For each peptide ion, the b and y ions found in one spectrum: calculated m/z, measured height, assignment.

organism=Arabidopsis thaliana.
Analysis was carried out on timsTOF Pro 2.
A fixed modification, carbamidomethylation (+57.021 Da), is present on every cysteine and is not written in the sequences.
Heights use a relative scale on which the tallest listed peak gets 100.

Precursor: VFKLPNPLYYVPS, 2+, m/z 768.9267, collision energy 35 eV
302.171 : 100 (y3), 203.103 : 80 (y2), 247.144 : 72 (b2), 1235.682 : 53 (b10), 488.323 : 49 (b4), 1334.751 : 46 (b11), 628.298 : 39 (y5), 909.556 : 33 (b8), 699.419 : 29 (b6)

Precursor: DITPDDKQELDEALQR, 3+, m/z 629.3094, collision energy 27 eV
731.368 : 100 (y6), 778.881 : 100 (y13++), 672.841 : 94 (y11++), 829.405 : 85 (y14++), 616.341 : 83 (y5), 1042.469 : 56 (b9), 973.495 : 33 (y8)

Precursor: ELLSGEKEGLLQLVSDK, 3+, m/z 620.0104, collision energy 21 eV
708.391 : 100 (y13++), 561.324 : 88 (y5), 808.449 : 86 (y15++), 349.172 : 65 (y3), 401.737 : 64 (y7++), 443.250 : 62 (b4), 802.467 : 62 (y7), 500.271 : 60 (b5), 751.907 : 58 (y14++), 689.383 : 37 (y6)
1056.557 : 32 (b10), 448.240 : 17 (y4)

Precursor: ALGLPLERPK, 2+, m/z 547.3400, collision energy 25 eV
739.446 : 100 (y6), 529.309 : 83 (y4), 909.552 : 51 (y8), 642.393 : 50 (y5), 852.530 : 16 (y7)

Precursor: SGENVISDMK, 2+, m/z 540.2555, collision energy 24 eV
593.296 : 100 (y5), 487.215 : 78 (b5), 692.365 : 52 (y6), 806.408 : 44 (y7), 393.180 : 34 (y3), 480.212 : 33 (y4), 802.358 : 23 (b8)

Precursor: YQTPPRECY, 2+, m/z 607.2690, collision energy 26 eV
724.308 : 100 (y5), 821.361 : 70 (y6), 627.255 : 68 (y4), 292.129 : 45 (b2), 922.409 : 35 (y7)

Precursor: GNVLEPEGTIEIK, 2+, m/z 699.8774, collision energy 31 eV
886.488 : 100 (y8), 660.393 : 69 (y6), 1015.531 : 55 (y9), 789.435 : 50 (y7), 1128.615 : 47 (y10), 513.267 : 34 (b5)

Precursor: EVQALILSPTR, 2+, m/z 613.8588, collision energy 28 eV
428.214 : 100 (b4), 229.118 : 93 (b2), 799.504 : 92 (y7), 541.298 : 88 (b5), 870.541 : 87 (y8), 573.336 : 86 (y5), 654.382 : 83 (b6), 686.420 : 81 (y6), 460.251 : 46 (y4), 998.599 : 44 (y9)

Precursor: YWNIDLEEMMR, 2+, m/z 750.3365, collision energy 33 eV
577.277 : 100 (b4), 1150.523 : 79 (y9), 923.396 : 59 (y7), 437.200 : 42 (y3), 464.193 : 38 (b3), 808.369 : 37 (y6), 350.150 : 36 (b2), 566.242 : 30 (y4), 692.304 : 30 (b5), 695.285 : 30 (y5)
805.388 : 24 (b6), 1036.480 : 21 (y8)

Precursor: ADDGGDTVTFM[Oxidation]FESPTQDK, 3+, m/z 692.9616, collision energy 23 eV
804.373 : 100 (y7), 623.276 : 66 (y10++), 632.216 : 57 (b7), 491.246 : 51 (y4), 675.331 : 47 (y6), 945.907 : 47 (y17++), 673.800 : 40 (y11++), 588.299 : 36 (y5), 302.098 : 33 (b3), 832.332 : 27 (b9)
1245.546 : 27 (y10), 731.284 : 22 (b8), 1126.436 : 20 (b11), 979.400 : 19 (b10), 951.442 : 11 (y8)

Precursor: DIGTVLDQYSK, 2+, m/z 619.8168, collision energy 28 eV
640.294 : 100 (y5), 525.267 : 94 (y4), 852.446 : 84 (y7), 753.378 : 57 (y6), 953.494 : 31 (y8), 1010.515 : 23 (y9)

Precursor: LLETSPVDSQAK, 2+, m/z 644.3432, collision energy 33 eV
744.389 : 100 (y7), 433.241 : 73 (y4), 548.267 : 71 (y5), 457.266 : 70 (b4), 1061.511 : 69 (y10), 227.175 : 67 (b2), 932.468 : 55 (y9), 831.421 : 47 (y8), 647.336 : 43 (y6), 1174.595 : 18 (y11)

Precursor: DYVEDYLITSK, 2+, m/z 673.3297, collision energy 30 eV
448.277 : 100 (y4), 279.098 : 98 (b2), 839.451 : 50 (y7), 724.424 : 46 (y6), 335.193 : 39 (y3), 507.209 : 39 (b4), 1067.562 : 38 (y9), 622.235 : 36 (b5), 1011.467 : 36 (b8), 378.166 : 34 (b3)
898.383 : 27 (b7), 561.361 : 24 (y5), 968.494 : 19 (y8)

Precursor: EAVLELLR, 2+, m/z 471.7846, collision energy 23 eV
643.414 : 100 (y5), 288.203 : 90 (y2), 401.287 : 84 (y3), 530.330 : 82 (y4), 813.519 : 59 (y7), 742.482 : 51 (y6)